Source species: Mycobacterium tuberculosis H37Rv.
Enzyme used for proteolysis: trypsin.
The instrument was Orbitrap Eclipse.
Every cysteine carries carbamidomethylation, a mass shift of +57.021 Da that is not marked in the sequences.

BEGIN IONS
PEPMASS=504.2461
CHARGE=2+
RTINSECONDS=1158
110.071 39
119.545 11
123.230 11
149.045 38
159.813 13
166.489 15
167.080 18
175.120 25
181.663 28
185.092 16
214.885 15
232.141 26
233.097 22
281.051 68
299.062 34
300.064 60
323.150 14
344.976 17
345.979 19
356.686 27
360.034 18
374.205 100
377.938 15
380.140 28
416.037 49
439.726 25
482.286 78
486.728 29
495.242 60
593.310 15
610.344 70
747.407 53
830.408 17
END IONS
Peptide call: EMHQHLGR - 99%
Modifications: none | Elemental formula: C41H66N16O12S | Theoretical neutral mass: 1006.4767 Da | Matched intensity: 49% | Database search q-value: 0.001 | From protein: RNA polymerase sigma factor SigB (sigB, P9WGI5) | Location: 180-187 | Taxon: Mycobacterium tuberculosis | Observed mass: 1006.478 Da
Annotation: immonium H = 110.071; y1 = 175.120; y2 = 232.141; a2 = 233.097; y6^2 = 374.205; b3-H2O = 380.140; y7^2 = 439.726; y4 = 482.286; precursor-H2O^2 = 495.242; y5 = 610.344; y6 = 747.407